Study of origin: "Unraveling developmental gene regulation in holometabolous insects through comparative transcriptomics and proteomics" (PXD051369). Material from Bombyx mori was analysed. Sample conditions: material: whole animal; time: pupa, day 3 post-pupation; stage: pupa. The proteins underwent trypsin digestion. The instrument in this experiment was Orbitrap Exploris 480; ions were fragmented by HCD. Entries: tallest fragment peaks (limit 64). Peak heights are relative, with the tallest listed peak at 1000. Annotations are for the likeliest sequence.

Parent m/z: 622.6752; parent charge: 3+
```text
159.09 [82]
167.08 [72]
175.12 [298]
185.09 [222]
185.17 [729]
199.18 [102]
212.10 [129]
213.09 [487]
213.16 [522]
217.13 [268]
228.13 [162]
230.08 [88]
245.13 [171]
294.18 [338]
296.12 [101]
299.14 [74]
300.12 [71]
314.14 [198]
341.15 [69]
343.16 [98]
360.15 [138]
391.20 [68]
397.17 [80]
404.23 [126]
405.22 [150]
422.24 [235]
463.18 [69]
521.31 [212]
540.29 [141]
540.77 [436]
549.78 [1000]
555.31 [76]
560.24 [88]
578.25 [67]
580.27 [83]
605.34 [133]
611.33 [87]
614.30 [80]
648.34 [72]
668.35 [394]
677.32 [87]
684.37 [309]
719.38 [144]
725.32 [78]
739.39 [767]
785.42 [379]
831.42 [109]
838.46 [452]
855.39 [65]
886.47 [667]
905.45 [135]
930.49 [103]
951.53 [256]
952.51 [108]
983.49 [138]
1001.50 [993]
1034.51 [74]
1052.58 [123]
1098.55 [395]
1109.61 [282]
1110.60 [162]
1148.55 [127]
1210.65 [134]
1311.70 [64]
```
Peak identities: y1 +R = 175.12; y4 +HID = 540.29; y5 +A = 611.33; y6 +G = 668.35; y7 +A = 739.39; y8 +V = 838.46; y9 +L = 951.53; y10 +T = 1052.58; y11 +G = 1109.61; y12 +T = 1210.65; y13 +T = 1311.70; b2 +VL = 213.16; b5 +LND = 555.31; b11-NH3 = 1110.60; a2 = 185.17; int VAG = 228.13; int LND = 343.16
Call: VLLNDTTGTLVAGAHIDR
Estimated probability: 99%
Elemental formula: C80H136N24O27 | Theoretical neutral mass: 1865.0007 Da | Stretches of unproven order: V1-L2, L3-D5, H15-D17
Likely also present: FPDTTYVQFK (2+, m/z 623.31): b2 = 245.13; y2 = 294.18; b3 = 360.15; y3 = 422.24; y4 = 521.31; y5 = 684.37; b6 = 725.32; y6 = 785.42; y7 = 886.47; y8 = 1001.50; y9 = 1098.55